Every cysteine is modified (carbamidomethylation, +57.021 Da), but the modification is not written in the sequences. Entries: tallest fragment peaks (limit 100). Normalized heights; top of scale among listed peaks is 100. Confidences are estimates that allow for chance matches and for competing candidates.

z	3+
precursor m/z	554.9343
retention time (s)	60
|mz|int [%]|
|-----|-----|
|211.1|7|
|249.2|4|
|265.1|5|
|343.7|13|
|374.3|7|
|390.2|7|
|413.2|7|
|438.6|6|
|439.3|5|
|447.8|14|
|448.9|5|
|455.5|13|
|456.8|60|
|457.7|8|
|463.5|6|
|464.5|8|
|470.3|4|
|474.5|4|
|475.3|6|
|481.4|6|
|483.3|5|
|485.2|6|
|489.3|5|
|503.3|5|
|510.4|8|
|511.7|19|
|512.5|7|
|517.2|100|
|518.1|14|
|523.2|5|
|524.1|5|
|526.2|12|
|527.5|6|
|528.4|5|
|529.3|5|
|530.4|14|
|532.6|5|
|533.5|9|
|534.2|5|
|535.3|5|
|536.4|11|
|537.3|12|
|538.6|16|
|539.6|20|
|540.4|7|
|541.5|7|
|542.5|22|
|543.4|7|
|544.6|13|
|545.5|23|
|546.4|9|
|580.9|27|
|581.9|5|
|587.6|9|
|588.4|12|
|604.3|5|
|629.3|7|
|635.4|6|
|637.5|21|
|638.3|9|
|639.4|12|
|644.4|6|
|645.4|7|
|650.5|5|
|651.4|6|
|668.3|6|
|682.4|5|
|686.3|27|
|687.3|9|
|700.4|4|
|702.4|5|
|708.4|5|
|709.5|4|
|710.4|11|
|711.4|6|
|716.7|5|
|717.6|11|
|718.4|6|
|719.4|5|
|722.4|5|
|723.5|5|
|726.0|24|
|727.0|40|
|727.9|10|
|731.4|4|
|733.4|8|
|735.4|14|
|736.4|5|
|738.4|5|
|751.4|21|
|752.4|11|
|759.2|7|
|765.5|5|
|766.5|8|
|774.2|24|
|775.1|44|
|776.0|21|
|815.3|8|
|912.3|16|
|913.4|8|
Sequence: no reliable match

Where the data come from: Digestion protease: trypsin. The spectra were recorded on LTQ Orbitrap Velos. Fragment m/z values are accurate only to about 0.5.